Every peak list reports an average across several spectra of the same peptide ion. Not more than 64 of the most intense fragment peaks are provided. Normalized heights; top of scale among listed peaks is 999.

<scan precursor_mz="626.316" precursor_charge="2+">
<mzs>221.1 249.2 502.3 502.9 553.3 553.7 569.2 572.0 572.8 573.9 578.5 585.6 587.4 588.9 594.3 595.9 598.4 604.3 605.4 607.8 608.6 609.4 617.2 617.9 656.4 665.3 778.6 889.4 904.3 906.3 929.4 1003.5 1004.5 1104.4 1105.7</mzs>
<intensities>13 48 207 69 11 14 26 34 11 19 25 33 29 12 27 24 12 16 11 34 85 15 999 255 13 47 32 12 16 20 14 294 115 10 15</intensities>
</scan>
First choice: M[+15.9949]TPQLSSSVASK - 99%
PTMs: oxidation on M1 | Share of listed intensity explained: 70% | Protein: Guanylate kinase (SPBC1198.05, Q9P6I5) | Protein positions: 1-12 | Taxon: Schizosaccharomyces pombe
Matched peaks: y6 = 578.5, y7 = 665.3, y8 = 778.6, y10 = 1003.5, y10²⁺ = 502.3, b2 = 249.2, b5 = 587.4, b5-H2O = 569.2, precursor-H2O²⁺ = 617.2, y10 M+1 = 1004.5

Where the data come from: The sample analysed here came from Schizosaccharomyces pombe. For these spectra the fragmentation method was CID. Expect fragment mass errors of up to 0.5 m/z.